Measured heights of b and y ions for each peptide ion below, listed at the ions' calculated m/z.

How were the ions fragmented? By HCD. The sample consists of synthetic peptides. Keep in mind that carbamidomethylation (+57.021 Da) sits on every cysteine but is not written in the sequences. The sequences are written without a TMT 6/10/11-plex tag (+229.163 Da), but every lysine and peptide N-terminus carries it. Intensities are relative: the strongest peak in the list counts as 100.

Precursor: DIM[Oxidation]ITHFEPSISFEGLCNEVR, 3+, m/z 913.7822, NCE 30
175.119	14	y1
274.187	16	y2
345.197	10	b1
458.281	9	b2
478.757	52	b6^2
552.292	39	b7^2
605.317	10	b3
616.813	100	b8^2
665.339	4	b9^2
677.304	8	y5
708.855	9	b10^2
718.401	11	b4
754.364	17	y13^2
765.397	10	b11^2
790.388	4	y6
819.448	27	b5
847.409	28	y7
956.507	6	b6
976.452	12	y8
1103.576	5	b7
1123.520	14	y9
1210.552	29	y10
1232.618	7	b8
1323.636	7	y11
1507.721	58	y13
1636.764	13	y14
1783.832	5	y15

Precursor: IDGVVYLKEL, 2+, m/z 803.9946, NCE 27
343.254	39	b1
458.281	100	b2
515.303	8	b3
614.371	26	b4
618.402	19	y3
673.926	43	b8^2
713.440	27	b5
731.486	15	y4
738.447	69	b9^2
876.503	13	b6
894.550	21	y5
989.587	6	b7
993.618	15	y6
1092.687	3	y7
1149.708	38	y8
1264.735	19	y9

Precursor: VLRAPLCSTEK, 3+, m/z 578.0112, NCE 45
253.163	35	y2^2
299.716	63	b3^2
329.239	96	b1
335.234	4	b4^2
376.276	100	y1
383.760	9	b5^2
440.303	13	b6^2
442.323	54	b2
505.318	54	y2
520.318	11	b7^2
563.834	4	b8^2
567.805	2	y8^2
598.424	17	b3
606.366	43	y3
614.358	4	b9^2
669.461	4	b4
678.879	7	b10^2
693.398	61	y4
702.398	7	y10^2
853.429	50	y5
879.598	7	b6
966.513	15	y6
1039.628	4	b7
1063.566	28	y7
1126.660	4	b8
1134.603	11	y8

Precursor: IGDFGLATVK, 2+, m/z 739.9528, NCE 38
343.254	36	b1
376.276	70	y1
400.276	11	b2
475.344	24	y2
515.303	100	b3
576.392	32	y3
647.429	29	y4
662.371	12	b4
719.393	23	b5
760.513	6	y5
817.534	15	y6
832.477	23	b6
903.514	20	b7
964.603	29	y7
1004.561	14	b8
1079.630	3	y8
1103.630	8	b9
1136.651	19	y9

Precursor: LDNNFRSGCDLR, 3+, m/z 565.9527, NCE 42
175.119	32	y1
288.203	100	y2
343.254	8	b1
403.230	1	y3
458.281	20	b2
495.272	2	b6^2
563.261	2	y4
567.299	3	b8^2
572.324	10	b3
619.788	7	y10^2
620.282	8	y5
647.314	2	b9^2
677.302	2	y11^2
686.367	12	b4
704.827	29	b10^2
707.314	11	y6
833.435	3	b5

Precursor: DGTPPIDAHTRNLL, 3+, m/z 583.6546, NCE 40
132.102	1	y1
345.197	5	b1
377.222	5	y6^2
402.219	9	b2
412.741	1	y7^2
503.266	100	b3
515.330	4	y4
567.293	1	b9^2
575.322	1	y10^2
600.319	1	b4
616.378	13	y5
623.849	2	y11^2
752.889	1	b12^2
753.437	9	y6
810.456	1	b6
824.474	14	y7
925.483	5	b7
939.501	13	y8
996.520	1	b8
1052.585	3	y9
1149.637	3	y10

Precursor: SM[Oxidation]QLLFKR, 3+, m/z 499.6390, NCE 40
175.119	100	y1
266.692	5	y2^2
317.202	29	b1
340.226	9	y3^2
396.768	12	y4^2
453.310	11	y5^2
464.238	14	b2
517.340	29	y6^2
532.377	5	y2
592.296	27	b3
679.445	14	y3
705.380	11	b4
792.529	14	y4
818.464	4	b5
905.613	9	y5
1033.672	4	y6

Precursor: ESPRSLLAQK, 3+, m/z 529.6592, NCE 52
350.203	27	b4^2
359.213	75	b1
376.276	66	y1
393.719	7	b5^2
446.245	100	b2
450.261	6	b6^2
504.334	24	y2
506.803	5	b7^2
542.322	9	b8^2
543.298	3	b3
575.371	37	y3
614.882	2	y9^2
688.456	12	y4
699.399	3	b4
786.431	3	b5
801.540	2	y5
888.572	3	y6
899.515	3	b6
1012.599	1	b7

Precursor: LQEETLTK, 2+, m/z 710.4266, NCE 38
343.254	57	b1
376.276	100	y1
471.313	34	b2
477.323	43	y2
590.407	18	y3
600.355	27	b3
691.455	29	y4
729.398	30	b4
820.498	17	y5
830.446	25	b5
943.530	18	b6
949.540	18	y6
1044.578	19	b7
1077.599	22	y7

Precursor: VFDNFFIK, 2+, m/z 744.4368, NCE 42
329.239	75	b1
376.276	100	y1
476.307	23	b2
489.360	40	y2
591.334	71	b3
636.428	31	y3
705.377	43	b4
783.497	9	y4
852.445	32	b5
897.540	17	y5
999.514	24	b6
1159.635	10	y7

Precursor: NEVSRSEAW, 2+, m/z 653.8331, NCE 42
205.097	44	y1
276.134	19	y2
344.213	35	b1
408.232	25	b5^2
451.748	6	b6^2
473.256	100	b2
516.270	35	b7^2
551.788	12	b8^2
572.324	83	b3
659.356	41	b4
735.342	17	y6
834.410	30	y7
963.453	55	y8
1031.532	4	b7

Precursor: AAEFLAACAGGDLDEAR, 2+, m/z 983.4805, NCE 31
175.119	27	y1
246.156	56	y2
301.207	46	b1
372.244	27	b2
375.199	91	y3
490.226	8	y4
501.287	77	b3
603.310	100	y5
648.355	66	b4
761.440	84	b5
775.358	5	y7
1063.447	38	y10
1134.484	60	y11
1191.603	8	b10
1205.521	76	y12
1318.606	35	y13
1363.651	63	b12
1465.674	49	y14
1591.762	44	b14
1594.717	29	y15
1665.754	29	y16
1720.805	33	b15
1791.842	8	b16

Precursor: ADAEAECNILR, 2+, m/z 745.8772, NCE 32
175.119	79	y1
288.203	11	y2
301.207	31	b1
401.287	8	y3
416.234	100	b2
487.271	19	b3
515.330	7	y4
616.314	51	b4
675.361	39	y5
687.351	39	b5
804.403	9	y6
816.394	59	b6
875.440	41	y7
976.424	17	b7
1004.483	15	y8
1075.520	80	y9
1090.467	52	b8
1190.547	32	y10
1203.551	23	b9
1316.635	20	b10